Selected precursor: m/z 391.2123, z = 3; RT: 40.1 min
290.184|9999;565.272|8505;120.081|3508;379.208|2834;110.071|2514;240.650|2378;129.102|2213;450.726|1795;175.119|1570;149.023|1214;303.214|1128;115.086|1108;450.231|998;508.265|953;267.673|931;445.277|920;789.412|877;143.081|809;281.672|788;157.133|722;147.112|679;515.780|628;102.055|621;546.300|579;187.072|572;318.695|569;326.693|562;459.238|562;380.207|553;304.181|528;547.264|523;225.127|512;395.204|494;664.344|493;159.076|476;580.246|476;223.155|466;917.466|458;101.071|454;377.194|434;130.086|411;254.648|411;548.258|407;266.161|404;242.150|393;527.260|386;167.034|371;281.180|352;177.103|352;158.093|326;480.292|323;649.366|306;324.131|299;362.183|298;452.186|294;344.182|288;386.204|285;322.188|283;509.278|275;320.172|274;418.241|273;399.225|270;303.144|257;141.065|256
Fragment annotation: 175.119 y1 +R, 322.188 y2 +F, 379.208 y3 +G, 565.272 y5 +GE, 664.344 y6 +V, 266.161 b2 +HK, 395.204 b3 +E, 254.648 b4++ +L, 304.181 b5++ +V, 158.093 y1-NH3, 362.183 y3-NH3, 547.264 y5-H2O, 380.207 y7-H2O++, 509.278 y9-NH3++, 377.194 b3-H2O, 399.225 internal ELVG, 102.055 imm. E, 110.071 imm. H, 120.081 imm. F
Proposed sequence: HKELVGEGFR (confidence 99%)
Formula: C52H82N16O15
Precursor mass error: +0.4 ppm
Matched intensity: 39%
Order not shown by the fragments: H1-K2, G6-E7
Likely co-fragmented peptide: GHEQAGFGGALK/3 at m/z 391.20, with 147.112 y1, 324.131 b3, 445.277 y5, 452.186 b4, 580.246 b6, 649.366 y7

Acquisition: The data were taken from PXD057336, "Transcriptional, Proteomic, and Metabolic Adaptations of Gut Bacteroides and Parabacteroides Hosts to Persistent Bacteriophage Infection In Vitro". Proteolysis was carried out with trypsin. How were the spectra acquired? On Orbitrap Exploris 480, using HCD.